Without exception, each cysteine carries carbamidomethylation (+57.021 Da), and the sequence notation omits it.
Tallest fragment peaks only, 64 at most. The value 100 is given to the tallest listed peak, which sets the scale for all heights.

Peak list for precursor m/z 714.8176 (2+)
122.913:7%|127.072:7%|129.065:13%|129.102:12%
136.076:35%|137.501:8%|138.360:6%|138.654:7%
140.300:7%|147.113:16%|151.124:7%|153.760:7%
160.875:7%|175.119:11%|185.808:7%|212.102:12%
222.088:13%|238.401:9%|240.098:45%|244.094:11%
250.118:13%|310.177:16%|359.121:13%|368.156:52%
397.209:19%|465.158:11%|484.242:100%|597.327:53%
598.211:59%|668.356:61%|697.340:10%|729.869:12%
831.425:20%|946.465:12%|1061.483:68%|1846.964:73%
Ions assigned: 147.113: y(1) +K, 310.177: y(2) +Y, 397.209: y(3) +S, 484.242: y(4) +S, 597.327: y(5) +I, 668.356: y(6) +A, 831.425: y(7) +Y, 946.465: y(8) +D, 1061.483: y(9) +D, 240.098: b(2) +[Gln->pyro-Glu]-QQ, 368.156: b(3) +Q, 598.211: b(5) +DD, 129.102: y(1)-H2O, 222.088: b(2)-H2O, 212.102: a(2), 244.094: int QD, 359.121: int QDD, 136.076: Y immonium
Best candidate: [Gln->pyro-Glu]-QQQDDYAISSYK [confident]
Modifications: cyclisation to pyroglutamate on the N-terminus; Formula: C62H89N15O24; Theoretical neutral mass: 1427.6205 Da; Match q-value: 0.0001; Precursor neutral mass: 1427.621 Da

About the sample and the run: The study covers Spodoptera frugiperda and Trichoplusia ni. Experimental condition: strain: High Five; material: cells; extract: tryptic peptides, high pH reversed-phase prefractionated; method: MaxQuant Andromeda peak list, HCD FTMS. Enzyme: trypsin. Where isotope peaks gave a fragment's charge, it was converted to its singly charged m/z.